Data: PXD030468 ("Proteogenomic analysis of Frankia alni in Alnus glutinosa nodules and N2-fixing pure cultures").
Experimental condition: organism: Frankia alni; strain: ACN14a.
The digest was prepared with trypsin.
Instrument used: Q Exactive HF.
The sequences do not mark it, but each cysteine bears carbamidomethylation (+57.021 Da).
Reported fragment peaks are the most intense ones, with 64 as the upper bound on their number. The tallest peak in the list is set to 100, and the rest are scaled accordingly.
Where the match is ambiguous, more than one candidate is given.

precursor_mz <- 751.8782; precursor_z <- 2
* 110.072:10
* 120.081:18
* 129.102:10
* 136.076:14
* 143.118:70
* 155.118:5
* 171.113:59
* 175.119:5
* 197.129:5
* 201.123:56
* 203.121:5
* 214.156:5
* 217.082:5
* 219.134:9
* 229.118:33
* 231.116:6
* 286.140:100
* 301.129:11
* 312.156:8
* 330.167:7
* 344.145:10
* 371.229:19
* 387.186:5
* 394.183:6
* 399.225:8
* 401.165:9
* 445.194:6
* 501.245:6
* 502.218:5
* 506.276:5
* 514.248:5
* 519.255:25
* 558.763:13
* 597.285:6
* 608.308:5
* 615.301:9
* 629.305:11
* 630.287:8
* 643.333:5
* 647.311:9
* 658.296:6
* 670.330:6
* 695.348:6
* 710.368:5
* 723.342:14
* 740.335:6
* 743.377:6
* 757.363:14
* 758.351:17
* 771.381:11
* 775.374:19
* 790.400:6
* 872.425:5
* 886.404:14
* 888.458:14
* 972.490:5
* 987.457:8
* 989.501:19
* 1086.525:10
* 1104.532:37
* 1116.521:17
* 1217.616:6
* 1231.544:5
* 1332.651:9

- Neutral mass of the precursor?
  1501.742 Da, calculated as (m/z − 1.00728) × 2.

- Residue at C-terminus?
  V, that is, valine.

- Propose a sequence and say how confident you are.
  - GLDIDTIQQHYTV, 0.99

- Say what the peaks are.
  286.140,b3
143.118,a2
171.113,b2
201.123,y2-H2O
1104.532,y9
229.118,internal LD
519.255,y4
989.501,y8
371.229,a4
775.374,y6
758.351,y6-NH3
888.458,y7
136.076,imm Y
757.363,y6-H2O
629.305,y5-H2O
301.129,internal HY
110.072,imm H
344.145,internal DID
1086.525,y9-H2O
219.134,y2
647.311,y5
1332.651,y11
615.301,b6
312.156,internal IDT-H2O
399.225,b4
630.287,y5-NH3
330.167,internal IDT
394.183,internal QQH
501.245,y4-H2O
597.285,b6-H2O
1217.616,y10
445.194,internal DIDT
217.082,internal DT
514.248,b5
710.368,b7-H2O

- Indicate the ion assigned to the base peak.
  Peak at m/z 286.140, assigned b3: the first 3 residues (GLD), charge 1+.